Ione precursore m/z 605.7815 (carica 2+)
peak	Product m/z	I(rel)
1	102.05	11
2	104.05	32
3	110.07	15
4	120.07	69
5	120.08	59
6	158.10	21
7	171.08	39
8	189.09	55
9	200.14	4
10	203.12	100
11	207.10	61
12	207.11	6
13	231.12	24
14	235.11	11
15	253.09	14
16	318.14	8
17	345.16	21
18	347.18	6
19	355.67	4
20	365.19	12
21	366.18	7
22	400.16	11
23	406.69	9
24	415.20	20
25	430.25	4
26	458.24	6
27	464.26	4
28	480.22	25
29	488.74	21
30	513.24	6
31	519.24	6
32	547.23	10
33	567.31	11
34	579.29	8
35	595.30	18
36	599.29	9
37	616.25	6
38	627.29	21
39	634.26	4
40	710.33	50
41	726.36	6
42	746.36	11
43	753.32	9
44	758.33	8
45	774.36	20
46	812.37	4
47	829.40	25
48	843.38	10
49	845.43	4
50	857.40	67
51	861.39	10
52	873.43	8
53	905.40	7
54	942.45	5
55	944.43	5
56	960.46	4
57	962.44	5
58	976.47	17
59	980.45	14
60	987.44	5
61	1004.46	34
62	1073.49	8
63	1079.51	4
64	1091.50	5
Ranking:
1) MVNLHDFFST (99%)
Modified residues: none; Bonds covered: 9 of 9; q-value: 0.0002; Neutral mass: 1209.548 Da; Residues the ladder does not order: none
Peak assignments: y1-H2O (102.05); immonium M (104.05); immonium H (110.07); y1 (120.07); immonium F (120.08); y2-H2O (189.09); a2 (203.12); y2 (207.10); internal-FS-CO (207.11); b2 (231.12); internal-FS (235.11); internal-HD (253.09); b3 (345.16); b6²⁺ (355.67); internal-NLH (365.19); internal-LHD (366.18); internal-HDF (400.16); a4 (430.25); b4 (458.24); internal-VNLH (464.26); internal-NLHD (480.22); internal-LHDF (513.24); internal-HDFF (547.23); a5 (567.31); b5 (595.30); b6 (710.33); y6 (753.32); a7 (829.40); b7 (857.40); y8-H2O (962.44); a8 (976.47); y8 (980.45); b8-NH3 (987.44); b8 (1004.46); b9-H2O (1073.49); y9 (1079.51); b9 (1091.50)

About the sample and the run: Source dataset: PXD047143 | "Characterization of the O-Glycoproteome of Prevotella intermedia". Organism(s): Prevotella intermedia ATCC 25611 = DSM 20706. Experimental condition: strain: ATCC 25611. Proteins were proteolysed with trypsin. Measurements were performed with Orbitrap Fusion Lumos as the instrument.